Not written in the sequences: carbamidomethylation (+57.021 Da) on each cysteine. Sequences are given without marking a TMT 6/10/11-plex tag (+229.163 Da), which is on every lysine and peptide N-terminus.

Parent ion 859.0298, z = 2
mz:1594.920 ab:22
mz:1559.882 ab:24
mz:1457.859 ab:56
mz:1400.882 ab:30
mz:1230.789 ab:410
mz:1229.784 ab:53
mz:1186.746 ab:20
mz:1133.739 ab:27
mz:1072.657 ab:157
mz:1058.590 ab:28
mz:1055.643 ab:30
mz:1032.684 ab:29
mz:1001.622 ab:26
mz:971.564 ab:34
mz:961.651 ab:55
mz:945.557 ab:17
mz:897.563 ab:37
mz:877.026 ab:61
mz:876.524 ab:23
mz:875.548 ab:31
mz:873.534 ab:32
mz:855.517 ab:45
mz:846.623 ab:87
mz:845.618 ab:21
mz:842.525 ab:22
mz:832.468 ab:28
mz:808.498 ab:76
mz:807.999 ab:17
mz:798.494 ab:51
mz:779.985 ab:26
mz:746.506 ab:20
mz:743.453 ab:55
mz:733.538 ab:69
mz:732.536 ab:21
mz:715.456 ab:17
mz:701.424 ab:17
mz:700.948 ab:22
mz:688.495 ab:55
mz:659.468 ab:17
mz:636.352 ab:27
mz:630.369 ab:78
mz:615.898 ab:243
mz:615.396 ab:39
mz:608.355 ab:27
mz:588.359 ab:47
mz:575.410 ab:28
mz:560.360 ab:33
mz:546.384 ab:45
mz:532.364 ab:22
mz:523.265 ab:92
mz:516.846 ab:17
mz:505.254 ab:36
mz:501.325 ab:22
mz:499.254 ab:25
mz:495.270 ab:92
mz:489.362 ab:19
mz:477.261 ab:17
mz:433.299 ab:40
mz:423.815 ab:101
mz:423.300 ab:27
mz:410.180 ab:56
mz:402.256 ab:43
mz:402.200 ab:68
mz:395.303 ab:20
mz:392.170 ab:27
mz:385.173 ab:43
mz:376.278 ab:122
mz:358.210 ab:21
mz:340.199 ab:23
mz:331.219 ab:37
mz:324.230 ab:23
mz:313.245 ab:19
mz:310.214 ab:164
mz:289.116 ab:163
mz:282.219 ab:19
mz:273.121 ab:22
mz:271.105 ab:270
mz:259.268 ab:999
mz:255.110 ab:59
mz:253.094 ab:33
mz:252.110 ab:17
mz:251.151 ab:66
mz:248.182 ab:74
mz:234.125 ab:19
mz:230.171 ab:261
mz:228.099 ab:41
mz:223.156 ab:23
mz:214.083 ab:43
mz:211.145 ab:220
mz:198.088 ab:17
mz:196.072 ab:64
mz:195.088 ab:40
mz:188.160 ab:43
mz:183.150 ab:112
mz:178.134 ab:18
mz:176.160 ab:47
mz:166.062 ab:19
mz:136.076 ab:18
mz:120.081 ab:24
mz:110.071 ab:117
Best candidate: TAVELVESLLGK
Certainty: 90%
Next best: none close
Mods: only the fixed ones; Elemental formula: C72[13C]8H139N15[15N]2O23; Precursor error: +0.7 ppm; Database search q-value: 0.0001; Protein match: Arginase (rocF, P39138); Protein's organism: Bacillus subtilis; Measured neutral mass: 1716.045 Da; Residues whose order the peaks leave open: none
Assigned peaks: {"tag ion": 230.17, "y1": 376.28, "b4": 630.37, "b5": 743.45, "y3": 546.38, "b2": 402.26, "y2": 433.30, "b1": 331.22, "b7": 971.56, "y6": 875.55, "b8": 1058.59, "b3": 501.33, "b6": 842.53, "y5": 746.51, "y4": 659.47, "a5": 715.46}

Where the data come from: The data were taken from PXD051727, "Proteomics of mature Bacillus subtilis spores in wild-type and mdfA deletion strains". The sample was prepared from Bacillus subtilis PY79. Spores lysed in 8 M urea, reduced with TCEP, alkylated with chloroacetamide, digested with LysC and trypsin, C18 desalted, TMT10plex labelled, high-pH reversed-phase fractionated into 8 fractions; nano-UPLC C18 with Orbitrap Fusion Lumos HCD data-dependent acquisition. Sample conditions: strain: PY79; material: mature spores; extract: high pH reversed-phase peptide fraction; fraction: 6. enzyme=trypsin.